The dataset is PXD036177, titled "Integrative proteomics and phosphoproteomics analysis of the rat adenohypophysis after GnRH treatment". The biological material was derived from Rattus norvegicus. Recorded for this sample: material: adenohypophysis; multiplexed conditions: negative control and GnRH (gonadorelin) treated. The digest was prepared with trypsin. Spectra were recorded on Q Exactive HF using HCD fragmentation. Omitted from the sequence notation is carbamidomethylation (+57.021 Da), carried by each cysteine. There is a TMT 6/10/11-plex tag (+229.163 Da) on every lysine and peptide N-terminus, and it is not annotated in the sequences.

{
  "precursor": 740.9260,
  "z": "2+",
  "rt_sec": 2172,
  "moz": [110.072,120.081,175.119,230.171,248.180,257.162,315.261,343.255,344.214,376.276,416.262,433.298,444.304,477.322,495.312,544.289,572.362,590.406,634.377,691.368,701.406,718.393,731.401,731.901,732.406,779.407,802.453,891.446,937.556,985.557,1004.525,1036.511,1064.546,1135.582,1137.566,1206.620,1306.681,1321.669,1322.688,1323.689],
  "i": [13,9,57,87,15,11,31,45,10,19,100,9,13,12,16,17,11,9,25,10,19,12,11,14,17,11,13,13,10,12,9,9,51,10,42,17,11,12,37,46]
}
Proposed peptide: NAEFAEITK (confidence 99%)
Calculated monoisotopic mass: 1479.8339 Da | Error: +2.4 ppm | Cleavages seen: 6 of 8 | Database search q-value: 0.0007 | Protein match: Albumin (Alb, P02770) | Position in protein: 249-257 | Protein's organism: Rattus norvegicus | Observed mass: 1479.837 Da | Termini: one end was not made by the enzyme | Order taken from the database: A2-E3, A5-E6
Assignments: 120.081 is imm F, 230.171 is whole tag, 344.214 is b_1, 376.276 is y_1, 477.322 is y_2, 544.289 is b_3, 590.406 is y_3, 691.368 is b_4, 732.406 is prec-17(2+), 891.446 is b_6, 937.556 is y_6, 1004.525 is b_7